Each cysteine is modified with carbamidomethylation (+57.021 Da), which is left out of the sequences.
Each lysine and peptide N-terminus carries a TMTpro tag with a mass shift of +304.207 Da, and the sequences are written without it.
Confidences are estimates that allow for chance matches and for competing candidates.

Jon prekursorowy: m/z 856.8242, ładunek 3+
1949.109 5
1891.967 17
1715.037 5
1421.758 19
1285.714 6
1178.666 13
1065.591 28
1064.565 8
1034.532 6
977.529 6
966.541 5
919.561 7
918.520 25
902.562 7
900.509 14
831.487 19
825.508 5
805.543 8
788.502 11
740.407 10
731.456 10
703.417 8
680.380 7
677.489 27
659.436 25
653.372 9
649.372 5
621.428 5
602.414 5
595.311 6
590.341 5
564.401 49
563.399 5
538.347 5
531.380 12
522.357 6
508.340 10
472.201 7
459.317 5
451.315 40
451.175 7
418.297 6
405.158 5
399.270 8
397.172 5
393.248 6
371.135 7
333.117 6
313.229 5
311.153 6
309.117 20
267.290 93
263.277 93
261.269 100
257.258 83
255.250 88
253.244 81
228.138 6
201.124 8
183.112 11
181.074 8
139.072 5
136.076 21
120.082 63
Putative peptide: LLQGDSFLNEDLNQLIK 99%
Molecular formula: C103[13C]14H192N24[15N]4O35 | Calculated monoisotopic mass: 2567.4456 Da | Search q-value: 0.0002 | Measured neutral mass: 2567.451 Da | Order taken from the database: G4-D5, N9-E10, D11-N13
Annotation:
- 120.08: imm F
- 418.30: b1
- 451.32: y1
- 472.20: int LNED
- 531.38: b2
- 564.40: y2
- 659.44: b3
- 677.49: y3
- 805.54: y4
- 831.49: b5
- 900.51: b6-H2O
- 902.56: y5-NH3
- 918.52: b6
- 1065.59: b7
- 1178.67: b8
- 1421.76: b10
- 1891.97: b14
Apparently also in the isolation window: LLAEMDSQFDSTTGFLGK (3+, m/z 856.79): y2 508.34, b3 602.41, y3 621.43, b4 731.46, y5 825.51, b6 977.53, b7 1064.57

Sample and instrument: The sample originates from Cricetulus griseus. Sample details: run type: fraction series; strain: CHO-K1 GS; material: cells; extract: tryptic peptides, high pH reversed-phase fraction; fraction: fraction 3. The enzyme used for digestion was trypsin. Acquired on timsTOF Pro.